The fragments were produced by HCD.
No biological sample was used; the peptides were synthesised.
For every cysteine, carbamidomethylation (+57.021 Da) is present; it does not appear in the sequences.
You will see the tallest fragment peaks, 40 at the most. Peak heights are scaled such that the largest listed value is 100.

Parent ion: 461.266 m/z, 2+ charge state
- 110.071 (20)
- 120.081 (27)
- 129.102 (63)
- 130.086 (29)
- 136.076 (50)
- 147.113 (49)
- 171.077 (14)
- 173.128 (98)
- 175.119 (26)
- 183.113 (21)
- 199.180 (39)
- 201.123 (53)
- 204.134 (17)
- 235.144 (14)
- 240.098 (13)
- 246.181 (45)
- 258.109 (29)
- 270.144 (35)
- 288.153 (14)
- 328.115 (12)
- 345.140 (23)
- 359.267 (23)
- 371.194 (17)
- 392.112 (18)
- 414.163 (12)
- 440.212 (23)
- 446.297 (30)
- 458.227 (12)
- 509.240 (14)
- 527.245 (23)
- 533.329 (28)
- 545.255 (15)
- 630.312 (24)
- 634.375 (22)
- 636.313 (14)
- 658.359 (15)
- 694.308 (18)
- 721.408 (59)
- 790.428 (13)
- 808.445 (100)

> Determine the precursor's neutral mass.
The expression (m/z − 1.00728) × 2 evaluates to 920.517 Da.

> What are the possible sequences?
ISSTSSLVK [secure]

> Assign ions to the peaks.
y(1)-H2O = 129.10, y(1)-NH3 = 130.09, y(1) = 147.11, a(2) = 173.13, b(2)-H2O = 183.11, b(2) = 201.12, y(2) = 246.18, b(3)-H2O = 270.14, b(3) = 288.15, y(3) = 359.27, b(4)-H2O = 371.19, y(4) = 446.30, b(5)-H2O = 458.23, y(5) = 533.33, b(6)-H2O = 545.26, y(6) = 634.38, y(7) = 721.41, y(8)-H2O = 790.43, y(8) = 808.45